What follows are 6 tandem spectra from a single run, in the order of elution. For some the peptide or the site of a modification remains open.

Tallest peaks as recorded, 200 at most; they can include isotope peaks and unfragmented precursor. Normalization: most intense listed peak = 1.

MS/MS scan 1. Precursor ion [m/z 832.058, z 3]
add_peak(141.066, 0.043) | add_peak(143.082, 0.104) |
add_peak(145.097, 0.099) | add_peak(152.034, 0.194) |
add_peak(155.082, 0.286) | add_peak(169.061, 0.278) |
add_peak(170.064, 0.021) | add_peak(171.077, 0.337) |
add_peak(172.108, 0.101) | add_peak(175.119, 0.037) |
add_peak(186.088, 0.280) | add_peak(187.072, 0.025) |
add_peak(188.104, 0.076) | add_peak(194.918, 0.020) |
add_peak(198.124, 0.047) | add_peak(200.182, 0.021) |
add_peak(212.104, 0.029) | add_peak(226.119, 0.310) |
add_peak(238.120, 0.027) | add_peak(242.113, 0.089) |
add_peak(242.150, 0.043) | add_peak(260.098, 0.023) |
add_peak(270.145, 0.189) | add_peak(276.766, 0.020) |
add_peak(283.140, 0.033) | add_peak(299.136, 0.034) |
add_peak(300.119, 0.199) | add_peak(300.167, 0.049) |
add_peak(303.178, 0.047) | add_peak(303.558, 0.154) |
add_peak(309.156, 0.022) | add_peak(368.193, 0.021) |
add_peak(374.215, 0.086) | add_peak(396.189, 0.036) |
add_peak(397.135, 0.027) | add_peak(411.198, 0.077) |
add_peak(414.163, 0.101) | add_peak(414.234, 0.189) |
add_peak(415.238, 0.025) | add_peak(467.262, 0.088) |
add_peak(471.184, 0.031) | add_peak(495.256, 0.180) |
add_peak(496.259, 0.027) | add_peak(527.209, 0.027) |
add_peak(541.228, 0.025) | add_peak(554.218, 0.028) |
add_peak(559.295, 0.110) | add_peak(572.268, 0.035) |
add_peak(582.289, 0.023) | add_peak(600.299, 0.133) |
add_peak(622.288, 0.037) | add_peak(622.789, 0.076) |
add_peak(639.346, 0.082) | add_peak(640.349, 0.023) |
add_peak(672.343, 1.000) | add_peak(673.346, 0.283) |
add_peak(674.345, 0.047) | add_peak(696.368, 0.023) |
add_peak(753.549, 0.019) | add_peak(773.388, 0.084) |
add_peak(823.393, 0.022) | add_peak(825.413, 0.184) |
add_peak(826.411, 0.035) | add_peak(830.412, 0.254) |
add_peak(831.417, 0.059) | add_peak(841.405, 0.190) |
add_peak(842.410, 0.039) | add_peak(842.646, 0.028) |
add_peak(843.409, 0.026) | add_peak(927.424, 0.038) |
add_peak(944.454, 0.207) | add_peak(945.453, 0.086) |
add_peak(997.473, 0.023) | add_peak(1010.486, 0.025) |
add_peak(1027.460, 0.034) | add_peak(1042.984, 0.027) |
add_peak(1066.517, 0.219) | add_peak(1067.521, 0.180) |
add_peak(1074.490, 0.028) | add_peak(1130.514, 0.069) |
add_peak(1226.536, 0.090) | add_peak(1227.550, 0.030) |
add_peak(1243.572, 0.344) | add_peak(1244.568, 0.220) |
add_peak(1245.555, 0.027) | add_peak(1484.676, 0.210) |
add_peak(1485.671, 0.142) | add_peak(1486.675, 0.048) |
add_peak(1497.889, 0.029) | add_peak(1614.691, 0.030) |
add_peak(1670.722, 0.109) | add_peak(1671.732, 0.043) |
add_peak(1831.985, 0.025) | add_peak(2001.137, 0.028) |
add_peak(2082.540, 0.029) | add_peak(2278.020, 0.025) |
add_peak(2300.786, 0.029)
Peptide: no reliable match

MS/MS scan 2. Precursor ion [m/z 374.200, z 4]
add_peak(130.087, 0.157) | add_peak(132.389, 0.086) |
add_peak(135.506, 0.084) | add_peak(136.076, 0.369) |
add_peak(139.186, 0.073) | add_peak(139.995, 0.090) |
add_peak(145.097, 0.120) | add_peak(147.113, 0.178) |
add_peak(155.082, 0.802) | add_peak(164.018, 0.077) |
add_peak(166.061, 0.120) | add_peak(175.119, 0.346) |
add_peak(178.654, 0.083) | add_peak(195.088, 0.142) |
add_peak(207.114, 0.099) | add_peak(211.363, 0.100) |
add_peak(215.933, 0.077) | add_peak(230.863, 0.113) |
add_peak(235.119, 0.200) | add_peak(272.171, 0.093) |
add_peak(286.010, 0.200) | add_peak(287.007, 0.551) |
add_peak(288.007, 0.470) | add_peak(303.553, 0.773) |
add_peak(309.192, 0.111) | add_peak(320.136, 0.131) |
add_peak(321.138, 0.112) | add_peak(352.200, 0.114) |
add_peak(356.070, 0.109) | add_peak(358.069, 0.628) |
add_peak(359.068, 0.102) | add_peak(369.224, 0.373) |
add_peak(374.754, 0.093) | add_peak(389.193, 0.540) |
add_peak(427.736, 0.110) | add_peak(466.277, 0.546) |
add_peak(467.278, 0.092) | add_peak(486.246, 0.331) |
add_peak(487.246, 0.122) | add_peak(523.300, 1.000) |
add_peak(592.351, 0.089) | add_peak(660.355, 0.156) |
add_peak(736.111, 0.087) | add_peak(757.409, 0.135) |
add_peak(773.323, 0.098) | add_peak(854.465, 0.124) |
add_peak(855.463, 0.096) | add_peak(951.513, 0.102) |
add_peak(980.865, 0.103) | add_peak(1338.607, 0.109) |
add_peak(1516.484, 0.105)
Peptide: GPPPHGPPPHGPPPR (0.99)
Intensity explained: 49%; Source protein: Histidine-rich glycoprotein (hrg, A0A915VF08); Organism: Equus caballus
What each peak is: 155.082 = b(2)+, 175.119 = y(1)+, 195.088 = int HG, 235.119 = int PH, 272.171 = y(2)+, 352.200 = y(3)-NH3+, 369.224 = y(3)+, 389.193 = int PPHG, 427.736 = y(8)++, 466.277 = y(4)+, 467.278 = y(4)+ 13C, 486.246 = b(5)+, 487.246 = b(5)+ 13C, 523.300 = y(5)+, 660.355 = y(6)+, 757.409 = y(7)+, 854.465 = y(8)+, 855.463 = y(8)+ 13C, 951.513 = y(9)+

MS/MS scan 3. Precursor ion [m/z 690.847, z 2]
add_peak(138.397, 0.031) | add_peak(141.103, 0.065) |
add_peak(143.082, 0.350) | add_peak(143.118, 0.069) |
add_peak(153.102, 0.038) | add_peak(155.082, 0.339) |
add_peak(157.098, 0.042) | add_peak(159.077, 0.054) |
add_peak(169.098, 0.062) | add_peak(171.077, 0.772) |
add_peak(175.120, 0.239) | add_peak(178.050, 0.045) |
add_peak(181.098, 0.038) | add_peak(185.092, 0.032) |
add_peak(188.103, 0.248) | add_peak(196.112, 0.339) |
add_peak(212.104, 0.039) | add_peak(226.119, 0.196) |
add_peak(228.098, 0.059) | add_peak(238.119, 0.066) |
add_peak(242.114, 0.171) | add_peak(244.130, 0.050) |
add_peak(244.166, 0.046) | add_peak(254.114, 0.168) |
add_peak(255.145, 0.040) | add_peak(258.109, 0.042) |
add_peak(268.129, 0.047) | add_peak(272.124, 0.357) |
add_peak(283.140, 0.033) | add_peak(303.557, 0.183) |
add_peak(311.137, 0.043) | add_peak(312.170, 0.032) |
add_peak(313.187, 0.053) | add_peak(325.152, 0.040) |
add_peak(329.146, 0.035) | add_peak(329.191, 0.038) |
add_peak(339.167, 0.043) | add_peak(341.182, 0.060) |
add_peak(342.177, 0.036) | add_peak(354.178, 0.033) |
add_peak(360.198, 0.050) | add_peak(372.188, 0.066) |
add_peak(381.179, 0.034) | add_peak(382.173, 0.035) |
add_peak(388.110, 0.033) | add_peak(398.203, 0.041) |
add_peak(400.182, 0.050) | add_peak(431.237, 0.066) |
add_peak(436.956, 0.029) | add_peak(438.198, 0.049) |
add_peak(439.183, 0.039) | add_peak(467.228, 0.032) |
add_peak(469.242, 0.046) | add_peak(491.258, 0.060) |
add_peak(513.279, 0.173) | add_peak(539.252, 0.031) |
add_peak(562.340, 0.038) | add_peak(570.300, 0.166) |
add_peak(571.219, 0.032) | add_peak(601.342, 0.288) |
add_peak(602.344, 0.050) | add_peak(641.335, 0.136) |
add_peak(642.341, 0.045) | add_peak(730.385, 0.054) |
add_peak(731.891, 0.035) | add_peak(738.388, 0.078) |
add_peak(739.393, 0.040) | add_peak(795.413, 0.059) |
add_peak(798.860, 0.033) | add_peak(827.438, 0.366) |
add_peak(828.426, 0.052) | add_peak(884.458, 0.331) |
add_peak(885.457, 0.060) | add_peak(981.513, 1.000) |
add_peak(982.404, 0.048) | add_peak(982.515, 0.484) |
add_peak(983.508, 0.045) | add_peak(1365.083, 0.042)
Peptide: AAEGAPAIGAGEGPGR (0.99)
Intensity explained: 44%; Source protein: Uncharacterized protein (A0A9L0S5X0); Organism: Equus caballus
What each peak is: 143.082 = b(2)+, 175.120 = y(1)+, 212.104 = int GPG, 226.119 = int GAP, 244.130 = a(3)+, 254.114 = b(3)-H2O+, 258.109 = int AEG, 272.124 = b(3)+, 311.137 = b(4)-H2O+, 312.170 = y(3)-NH3+, 313.187 = int AIGA, 329.146 = b(4)+, 329.191 = y(3)+, 372.188 = a(5)+, 382.173 = b(5)-H2O+, 398.203 = y(9)-H2O++, 400.182 = b(5)+, 491.258 = y(11)++, 738.388 = b(9)+, 739.393 = b(9)+ 13C, 795.413 = y(9)-H2O+, 884.458 = y(10)+, 885.457 = y(10)+ 13C, 981.513 = y(11)+, 982.515 = y(11)+ 13C

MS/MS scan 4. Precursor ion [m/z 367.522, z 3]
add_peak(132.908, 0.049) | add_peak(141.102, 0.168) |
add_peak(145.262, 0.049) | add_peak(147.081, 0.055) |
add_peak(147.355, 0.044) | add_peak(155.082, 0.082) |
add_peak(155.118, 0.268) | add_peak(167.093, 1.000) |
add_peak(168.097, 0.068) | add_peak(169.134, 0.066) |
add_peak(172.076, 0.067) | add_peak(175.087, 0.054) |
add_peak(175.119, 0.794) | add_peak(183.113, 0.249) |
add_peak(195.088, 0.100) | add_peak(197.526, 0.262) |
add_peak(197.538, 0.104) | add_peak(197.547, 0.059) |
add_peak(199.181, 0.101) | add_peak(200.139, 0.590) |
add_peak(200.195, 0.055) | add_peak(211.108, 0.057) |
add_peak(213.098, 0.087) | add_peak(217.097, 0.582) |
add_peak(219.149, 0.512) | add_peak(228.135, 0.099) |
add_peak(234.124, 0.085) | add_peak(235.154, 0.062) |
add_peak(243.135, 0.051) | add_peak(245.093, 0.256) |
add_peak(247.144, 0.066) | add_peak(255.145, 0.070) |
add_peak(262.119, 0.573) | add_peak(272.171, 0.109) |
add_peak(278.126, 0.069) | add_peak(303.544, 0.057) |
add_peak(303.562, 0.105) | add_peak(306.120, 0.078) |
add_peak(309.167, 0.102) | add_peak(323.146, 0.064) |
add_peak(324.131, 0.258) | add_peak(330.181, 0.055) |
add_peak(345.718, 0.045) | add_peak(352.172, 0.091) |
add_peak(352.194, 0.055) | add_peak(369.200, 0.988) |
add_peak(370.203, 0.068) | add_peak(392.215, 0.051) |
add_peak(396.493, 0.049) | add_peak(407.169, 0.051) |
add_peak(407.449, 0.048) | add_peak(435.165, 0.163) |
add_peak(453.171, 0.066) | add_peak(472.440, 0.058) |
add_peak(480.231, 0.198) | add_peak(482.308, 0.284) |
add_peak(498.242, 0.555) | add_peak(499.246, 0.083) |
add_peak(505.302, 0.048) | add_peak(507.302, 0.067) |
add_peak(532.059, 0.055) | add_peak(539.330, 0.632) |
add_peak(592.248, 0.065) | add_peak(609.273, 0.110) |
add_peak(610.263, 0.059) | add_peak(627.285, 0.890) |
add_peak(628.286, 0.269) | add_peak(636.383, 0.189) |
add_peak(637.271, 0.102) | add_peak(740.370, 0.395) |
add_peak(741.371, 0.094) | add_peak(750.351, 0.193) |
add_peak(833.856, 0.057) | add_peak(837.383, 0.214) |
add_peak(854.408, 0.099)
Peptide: VFNLEEH[+57.0215]R (0.75)
What each peak is: 175.119 = y(1)+, 219.149 = a(2)+, 247.144 = b(2)+, 352.172 = y(2)-NH3+, 369.200 = y(2)+, 370.203 = y(2)+ 13C, 435.165 = int EEH[+57.0215]-H2O, 453.171 = int EEH[+57.0215], 480.231 = y(3)-H2O+, 498.242 = y(3)+, 499.246 = y(3)+ 13C, 609.273 = y(4)-H2O+, 610.263 = y(4)-NH3+, 627.285 = y(4)+, 628.286 = y(4)+ 13C, 740.370 = y(5)+, 741.371 = y(5)+ 13C, 837.383 = y(6)-NH3+, 854.408 = y(6)+

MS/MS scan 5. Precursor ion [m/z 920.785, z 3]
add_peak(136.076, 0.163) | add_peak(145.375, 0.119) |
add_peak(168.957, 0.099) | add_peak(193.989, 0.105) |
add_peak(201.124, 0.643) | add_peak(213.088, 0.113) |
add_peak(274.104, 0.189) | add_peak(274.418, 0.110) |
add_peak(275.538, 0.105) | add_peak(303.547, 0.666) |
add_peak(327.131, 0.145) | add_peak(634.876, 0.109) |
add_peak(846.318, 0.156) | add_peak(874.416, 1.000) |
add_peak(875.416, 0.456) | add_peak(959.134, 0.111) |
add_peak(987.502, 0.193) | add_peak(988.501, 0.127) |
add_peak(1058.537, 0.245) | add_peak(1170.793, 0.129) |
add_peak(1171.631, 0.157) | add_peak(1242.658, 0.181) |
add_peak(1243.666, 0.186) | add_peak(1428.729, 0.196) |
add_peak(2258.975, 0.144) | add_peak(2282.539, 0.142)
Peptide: NISEGFSGIPDN[+0.9840]VDAALALPAHSYSGR picked at isotope +1 (0.30); alternatively N[+0.9840]ISEGFSGIPDNVDAALALPAHSYSGR picked at isotope +1 (0.25); alternatively NISEGFSGIPDNVDAALALPAHSYSGR picked at isotope +2 (0.05)
The extra dalton could be deamidation or an isotope peak.
What each peak is under the best match: 136.076 = imm(Y), 274.104 = int SEG, 874.416 = y(8)+, 875.416 = y(8)+ 13C, 987.502 = y(9)+, 988.501 = y(9)+ 13C, 1058.537 = y(10)+, 1171.631 = y(11)+, 1242.658 = y(12)+, 1243.666 = y(12)+ 13C, 1428.729 = y(14)+

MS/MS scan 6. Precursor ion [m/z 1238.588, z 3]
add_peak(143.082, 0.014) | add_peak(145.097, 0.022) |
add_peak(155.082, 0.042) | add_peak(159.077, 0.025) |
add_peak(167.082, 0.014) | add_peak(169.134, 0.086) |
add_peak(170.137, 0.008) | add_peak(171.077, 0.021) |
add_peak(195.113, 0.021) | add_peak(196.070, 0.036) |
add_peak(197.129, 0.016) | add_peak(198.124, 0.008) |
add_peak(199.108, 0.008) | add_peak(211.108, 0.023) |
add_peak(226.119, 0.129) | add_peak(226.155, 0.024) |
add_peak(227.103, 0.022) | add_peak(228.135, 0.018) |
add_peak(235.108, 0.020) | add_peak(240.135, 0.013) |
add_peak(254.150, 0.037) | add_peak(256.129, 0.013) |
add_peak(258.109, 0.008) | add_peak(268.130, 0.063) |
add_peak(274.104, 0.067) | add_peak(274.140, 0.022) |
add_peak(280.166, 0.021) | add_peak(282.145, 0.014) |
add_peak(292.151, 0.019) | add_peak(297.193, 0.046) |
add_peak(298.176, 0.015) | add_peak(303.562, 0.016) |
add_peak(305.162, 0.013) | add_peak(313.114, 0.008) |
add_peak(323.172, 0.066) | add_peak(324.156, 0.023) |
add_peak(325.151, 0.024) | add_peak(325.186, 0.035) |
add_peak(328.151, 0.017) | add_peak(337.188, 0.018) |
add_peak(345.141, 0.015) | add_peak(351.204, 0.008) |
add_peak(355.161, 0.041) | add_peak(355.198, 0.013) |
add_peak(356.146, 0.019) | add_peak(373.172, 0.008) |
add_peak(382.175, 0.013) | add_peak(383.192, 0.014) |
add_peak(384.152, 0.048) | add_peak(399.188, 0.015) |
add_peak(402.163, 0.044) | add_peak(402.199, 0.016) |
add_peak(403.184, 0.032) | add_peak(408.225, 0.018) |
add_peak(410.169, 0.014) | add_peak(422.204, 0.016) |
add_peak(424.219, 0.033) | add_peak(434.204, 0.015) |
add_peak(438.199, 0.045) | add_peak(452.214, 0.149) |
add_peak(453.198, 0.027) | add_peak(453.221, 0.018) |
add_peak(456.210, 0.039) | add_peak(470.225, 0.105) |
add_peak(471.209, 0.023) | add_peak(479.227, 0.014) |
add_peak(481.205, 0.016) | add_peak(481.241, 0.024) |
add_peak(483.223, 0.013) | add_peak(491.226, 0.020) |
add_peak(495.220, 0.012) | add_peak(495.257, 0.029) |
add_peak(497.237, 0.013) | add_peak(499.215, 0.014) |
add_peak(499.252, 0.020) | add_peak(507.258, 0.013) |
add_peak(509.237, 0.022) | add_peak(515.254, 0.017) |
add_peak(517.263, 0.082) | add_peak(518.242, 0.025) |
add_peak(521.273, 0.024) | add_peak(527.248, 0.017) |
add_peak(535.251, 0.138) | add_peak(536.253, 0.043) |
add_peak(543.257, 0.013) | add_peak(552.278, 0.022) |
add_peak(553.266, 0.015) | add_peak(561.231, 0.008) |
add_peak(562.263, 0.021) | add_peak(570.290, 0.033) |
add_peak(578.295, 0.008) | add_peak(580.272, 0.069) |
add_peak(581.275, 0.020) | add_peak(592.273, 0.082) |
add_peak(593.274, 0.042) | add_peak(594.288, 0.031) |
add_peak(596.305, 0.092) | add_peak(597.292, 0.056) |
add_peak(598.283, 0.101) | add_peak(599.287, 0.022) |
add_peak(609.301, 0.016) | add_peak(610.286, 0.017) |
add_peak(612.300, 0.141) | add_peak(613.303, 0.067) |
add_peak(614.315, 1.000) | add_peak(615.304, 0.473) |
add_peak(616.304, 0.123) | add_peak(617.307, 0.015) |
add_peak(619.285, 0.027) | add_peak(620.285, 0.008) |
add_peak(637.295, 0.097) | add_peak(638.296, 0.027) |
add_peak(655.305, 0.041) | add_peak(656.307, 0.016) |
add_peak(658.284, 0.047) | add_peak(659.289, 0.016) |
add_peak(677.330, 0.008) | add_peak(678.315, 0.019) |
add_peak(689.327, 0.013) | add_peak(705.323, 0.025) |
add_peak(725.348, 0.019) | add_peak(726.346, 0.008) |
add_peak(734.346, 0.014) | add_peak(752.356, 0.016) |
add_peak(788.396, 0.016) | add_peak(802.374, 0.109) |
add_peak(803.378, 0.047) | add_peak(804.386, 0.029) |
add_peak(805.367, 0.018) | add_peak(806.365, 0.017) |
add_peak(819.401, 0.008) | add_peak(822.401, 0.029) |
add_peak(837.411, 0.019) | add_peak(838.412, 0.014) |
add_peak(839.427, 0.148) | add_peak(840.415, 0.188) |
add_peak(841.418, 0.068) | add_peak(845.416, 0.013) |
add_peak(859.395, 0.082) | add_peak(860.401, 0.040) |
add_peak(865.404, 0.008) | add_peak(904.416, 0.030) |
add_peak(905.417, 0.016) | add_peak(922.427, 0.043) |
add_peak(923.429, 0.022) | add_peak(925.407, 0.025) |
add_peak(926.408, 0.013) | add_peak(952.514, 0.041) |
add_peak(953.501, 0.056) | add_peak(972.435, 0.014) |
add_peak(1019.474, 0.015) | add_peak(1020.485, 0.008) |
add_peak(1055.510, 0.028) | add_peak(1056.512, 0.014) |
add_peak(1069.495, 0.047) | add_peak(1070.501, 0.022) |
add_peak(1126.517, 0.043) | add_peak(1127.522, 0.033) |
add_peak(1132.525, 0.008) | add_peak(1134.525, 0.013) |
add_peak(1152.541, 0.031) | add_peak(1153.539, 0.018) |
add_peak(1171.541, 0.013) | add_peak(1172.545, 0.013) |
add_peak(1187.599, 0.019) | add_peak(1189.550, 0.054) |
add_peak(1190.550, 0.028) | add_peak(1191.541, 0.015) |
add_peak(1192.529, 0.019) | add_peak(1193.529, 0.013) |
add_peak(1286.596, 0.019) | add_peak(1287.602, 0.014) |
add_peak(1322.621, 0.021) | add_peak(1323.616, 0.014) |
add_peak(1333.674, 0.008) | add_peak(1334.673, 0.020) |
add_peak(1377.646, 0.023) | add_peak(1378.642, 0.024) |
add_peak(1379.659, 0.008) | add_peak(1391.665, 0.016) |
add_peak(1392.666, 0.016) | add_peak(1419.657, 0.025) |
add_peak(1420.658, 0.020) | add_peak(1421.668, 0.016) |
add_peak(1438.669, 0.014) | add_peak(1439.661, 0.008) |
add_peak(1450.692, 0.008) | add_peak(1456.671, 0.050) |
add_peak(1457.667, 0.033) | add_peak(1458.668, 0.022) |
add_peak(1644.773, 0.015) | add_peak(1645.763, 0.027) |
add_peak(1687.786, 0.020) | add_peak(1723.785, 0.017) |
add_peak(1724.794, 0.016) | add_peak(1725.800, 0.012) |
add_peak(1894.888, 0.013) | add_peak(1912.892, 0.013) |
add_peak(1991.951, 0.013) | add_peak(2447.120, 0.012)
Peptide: TYNFLADFLASTQKMYGAELASVDFQQAP[+15.9949]EDAR (0.35); alternatively IVLEQC[+57.0215]KSC[+57.0215]QGRPKEPESWGLHTASSGSSSPDAK (0.20)
Another sequence also explains some of the peaks.
What each peak is under the best match: 637.295 = y(11)-H2O++, 725.348 = y(13)++, 802.374 = y(7)+, 803.378 = y(7)+ 13C, 804.386 = y(7)+ 13C2, 837.411 = y(15)-H2O++, 972.435 = b(8)+, 1192.529 = y(10)+, 1193.529 = y(10)+ 13C, 1378.642 = y(12)+, 1392.666 = b(25)++, 1456.671 = b(26)++, 1894.888 = b(16)+

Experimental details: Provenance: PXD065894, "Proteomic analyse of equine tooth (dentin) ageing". The sample material stems from Equus caballus. Label-free proteomics of equine cheek tooth dentin to find protein changes with ageing and with dental disease (apical infection). Teeth came from three groups of five horses: mature adult, old (healthy, age-matched control for disease) and diseased; this dataset is the dentin part of a four-tissue study. The sample: material: dentin. The digest was prepared with trypsin. Data acquired on Q Exactive HF.